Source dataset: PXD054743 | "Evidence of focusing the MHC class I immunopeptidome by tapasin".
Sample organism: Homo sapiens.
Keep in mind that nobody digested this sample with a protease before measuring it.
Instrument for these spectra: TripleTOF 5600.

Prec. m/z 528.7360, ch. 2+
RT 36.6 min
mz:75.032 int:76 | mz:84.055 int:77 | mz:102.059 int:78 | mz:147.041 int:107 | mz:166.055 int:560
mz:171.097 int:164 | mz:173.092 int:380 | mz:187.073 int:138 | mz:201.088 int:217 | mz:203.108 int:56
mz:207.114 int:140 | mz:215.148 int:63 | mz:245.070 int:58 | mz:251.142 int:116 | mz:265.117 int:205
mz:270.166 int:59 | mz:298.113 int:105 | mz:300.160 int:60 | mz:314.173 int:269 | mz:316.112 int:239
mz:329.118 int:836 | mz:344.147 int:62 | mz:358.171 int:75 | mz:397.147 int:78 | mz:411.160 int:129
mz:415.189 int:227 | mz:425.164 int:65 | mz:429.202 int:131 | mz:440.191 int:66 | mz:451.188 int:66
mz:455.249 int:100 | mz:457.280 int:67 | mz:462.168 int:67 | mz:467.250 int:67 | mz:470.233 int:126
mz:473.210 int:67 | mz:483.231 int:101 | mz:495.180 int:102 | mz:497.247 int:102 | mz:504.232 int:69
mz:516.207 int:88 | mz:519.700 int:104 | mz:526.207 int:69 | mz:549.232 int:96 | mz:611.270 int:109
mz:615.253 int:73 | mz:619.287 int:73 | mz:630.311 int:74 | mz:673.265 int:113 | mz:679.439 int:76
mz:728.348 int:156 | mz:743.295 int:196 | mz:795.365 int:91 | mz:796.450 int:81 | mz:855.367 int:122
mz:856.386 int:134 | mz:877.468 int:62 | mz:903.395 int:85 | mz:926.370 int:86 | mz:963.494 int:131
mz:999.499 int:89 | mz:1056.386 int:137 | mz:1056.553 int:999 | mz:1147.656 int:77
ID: AEIADEVYM[Oxidation] - firm, 98%
Formula: C45H69N9O18S
Monoisotopic mass: 1055.4481 Da
Explained intensity: 34%
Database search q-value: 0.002
Measured neutral mass: 1055.457 Da
Fragment annotation:
166.055  y1
173.092  a2
201.088  b2
314.173  b3
329.118  y2
344.147  internal DEV
429.202  internal EIAD
611.270  b6-H2O
728.348  b7
743.295  y6
856.386  y7